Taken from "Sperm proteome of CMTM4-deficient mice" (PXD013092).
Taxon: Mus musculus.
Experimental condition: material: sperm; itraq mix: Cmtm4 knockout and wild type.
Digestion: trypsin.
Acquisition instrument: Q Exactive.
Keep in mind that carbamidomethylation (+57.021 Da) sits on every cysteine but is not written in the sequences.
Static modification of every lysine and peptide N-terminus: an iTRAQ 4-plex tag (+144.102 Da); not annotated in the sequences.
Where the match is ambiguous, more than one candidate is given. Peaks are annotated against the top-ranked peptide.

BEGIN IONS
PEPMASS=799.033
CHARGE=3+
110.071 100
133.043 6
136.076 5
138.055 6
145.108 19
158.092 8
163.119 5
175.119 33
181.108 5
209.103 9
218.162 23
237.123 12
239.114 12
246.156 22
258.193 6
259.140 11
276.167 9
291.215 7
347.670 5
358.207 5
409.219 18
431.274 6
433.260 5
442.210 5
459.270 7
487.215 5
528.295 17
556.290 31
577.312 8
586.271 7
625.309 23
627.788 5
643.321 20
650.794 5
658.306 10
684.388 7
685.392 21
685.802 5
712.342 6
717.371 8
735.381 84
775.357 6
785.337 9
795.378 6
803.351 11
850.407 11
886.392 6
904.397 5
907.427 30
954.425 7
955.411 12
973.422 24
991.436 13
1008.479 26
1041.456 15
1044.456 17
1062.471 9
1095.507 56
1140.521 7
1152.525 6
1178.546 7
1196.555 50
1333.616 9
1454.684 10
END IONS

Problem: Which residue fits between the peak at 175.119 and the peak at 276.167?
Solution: The gap is 101.048, which matches threonine (T), residue mass 101.048.

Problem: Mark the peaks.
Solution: 110.071 = H immonium, 133.043 = C(cam) immonium, 136.076 = Y immonium, 145.108 = cleaved tag, 158.092 = y1-NH3, 175.119 = y1, 181.108 = AH-CO internal, 209.103 = AH internal, 218.162 = a1, 239.114 = HT internal, 246.156 = b1, 259.140 = y2-NH3, 276.167 = y2, 358.207 = y3-NH3, 409.219 = b2, 528.295 = a3, 556.290 = b3, 577.312 = y5, 625.309 = b4-H2O, 643.321 = b4, 650.794 = b10++, 658.306 = y13-H2O++, 717.371 = y7-H2O, 735.381 = y7, 775.357 = a5, 785.337 = b5-H2O, 803.351 = b5, 850.407 = y8, 886.392 = b6-H2O, 904.397 = b6, 907.427 = y9, 973.422 = b7-H2O, 991.436 = b7, 1008.479 = y10, 1044.456 = b8-H2O, 1062.471 = b8, 1095.507 = y11, 1178.546 = y12-H2O, 1196.555 = y12, 1333.616 = y13

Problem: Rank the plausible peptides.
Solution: TYFSCTSAHTSTGDGTAMVTR (0.99)

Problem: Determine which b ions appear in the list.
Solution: b1, b2, b3, b4, b5, b6, b7, b8 and b10.